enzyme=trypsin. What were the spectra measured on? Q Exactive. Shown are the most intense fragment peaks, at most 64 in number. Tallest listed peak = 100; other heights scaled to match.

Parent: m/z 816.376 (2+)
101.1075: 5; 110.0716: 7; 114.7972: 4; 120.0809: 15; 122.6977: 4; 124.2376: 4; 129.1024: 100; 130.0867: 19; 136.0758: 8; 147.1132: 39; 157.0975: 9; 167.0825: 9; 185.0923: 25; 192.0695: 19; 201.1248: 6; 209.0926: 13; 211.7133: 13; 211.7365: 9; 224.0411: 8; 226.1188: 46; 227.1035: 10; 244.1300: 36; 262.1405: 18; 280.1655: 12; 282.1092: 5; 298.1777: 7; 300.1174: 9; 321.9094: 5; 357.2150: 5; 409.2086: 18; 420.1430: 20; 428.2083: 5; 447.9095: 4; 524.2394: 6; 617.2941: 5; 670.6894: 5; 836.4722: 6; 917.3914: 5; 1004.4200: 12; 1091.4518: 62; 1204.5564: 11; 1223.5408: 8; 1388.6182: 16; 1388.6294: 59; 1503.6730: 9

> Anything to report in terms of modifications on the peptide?
None to report.

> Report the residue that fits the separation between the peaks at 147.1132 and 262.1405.
Observed 115.0273, residue mass 115.0269, matched to aspartate (D).

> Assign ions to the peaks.
147.1132 y1
262.1405 y2
409.2086 y3
524.2394 y4
917.3914 y7
1004.4200 y8
1091.4518 y9
1204.5564 y10
1388.6182 y12
1503.6730 y13
244.1300 b2
428.2083 b4
1223.5408 b11
129.1024 y1-H2O
130.0867 y1-NH3
226.1188 b2-H2O
227.1035 b2-NH3
101.1075 a1
157.0975 internal-PS-CO
167.0825 internal-PS-H2O
185.0923 internal-PS
201.1248 internal-SI
280.1655 internal-PSI-H2O
282.1092 internal-DPS-H2O
298.1777 internal-PSI
300.1174 internal-DPS
120.0809 F immonium
136.0758 Y immonium

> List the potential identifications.
  KDPSISSYTEDFDK (99%)

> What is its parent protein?
Poly(glycerol-phosphate) alpha-glucosyltransferase (tagE, P13484), residues 539 to 552.

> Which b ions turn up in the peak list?
b2, b4 and b11.

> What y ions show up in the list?
y1, y2, y3, y4, y7, y8, y9, y10, y12 and y13.

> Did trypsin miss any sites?
Count: 1. Location: after K1.